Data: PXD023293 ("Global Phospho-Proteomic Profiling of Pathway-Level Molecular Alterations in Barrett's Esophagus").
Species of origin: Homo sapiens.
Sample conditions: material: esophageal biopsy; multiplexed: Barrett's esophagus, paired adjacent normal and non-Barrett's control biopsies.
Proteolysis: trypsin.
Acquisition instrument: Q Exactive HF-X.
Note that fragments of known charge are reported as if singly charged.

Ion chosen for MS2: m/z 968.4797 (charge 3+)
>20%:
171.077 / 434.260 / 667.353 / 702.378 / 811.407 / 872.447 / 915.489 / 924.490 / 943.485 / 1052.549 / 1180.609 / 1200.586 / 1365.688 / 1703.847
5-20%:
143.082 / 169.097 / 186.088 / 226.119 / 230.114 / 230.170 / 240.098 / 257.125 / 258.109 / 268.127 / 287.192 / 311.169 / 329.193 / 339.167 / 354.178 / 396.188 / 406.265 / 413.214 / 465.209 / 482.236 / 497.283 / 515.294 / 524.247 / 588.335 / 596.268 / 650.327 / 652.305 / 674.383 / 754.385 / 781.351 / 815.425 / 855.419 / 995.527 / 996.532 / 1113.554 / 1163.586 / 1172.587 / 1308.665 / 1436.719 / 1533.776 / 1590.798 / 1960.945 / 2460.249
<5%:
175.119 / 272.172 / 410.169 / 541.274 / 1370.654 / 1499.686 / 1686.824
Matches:
1) (tmt)-GFPGNP(ox)GAP(ox)GSP(ox)GPAGQQGAIGSP(ox)GPAGPR (75%)
Fragment assignments:
175.119,y1
272.172,y2
329.193,y3
497.283,y5
667.353,y7
754.385,y8
811.407,y9
924.490,y10
995.527,y11
1052.549,y12
1180.609,y13
1308.665,y14
1365.688,y15
1436.719,y16
1533.776,y17
1590.798,y18
1703.847,y19
1960.945,y22
287.192,b1
434.260,b2
588.335,b4
702.378,b5
815.425,b6
872.447,b7
943.485,b8
1113.554,b10
1200.586,b11
1370.654,b13
650.327,y7-17
1163.586,y13-17
1686.824,y19-17
855.419,b7-17
406.265,a2
674.383,a5
915.489,a8
1172.587,a11
143.082,internal P(ox)G-28
169.097,internal PA
171.077,internal P(ox)G
186.088,internal GQ
226.119,internal GPA
240.098,internal P(ox)GS-18
257.125,internal QQ
258.109,internal P(ox)GS
339.167,internal P(ox)GPA
354.178,internal PAGQ
396.188,internal P(ox)GPAG
482.236,internal PAGQQ
524.247,internal P(ox)GPAGQ
230.170,tag ion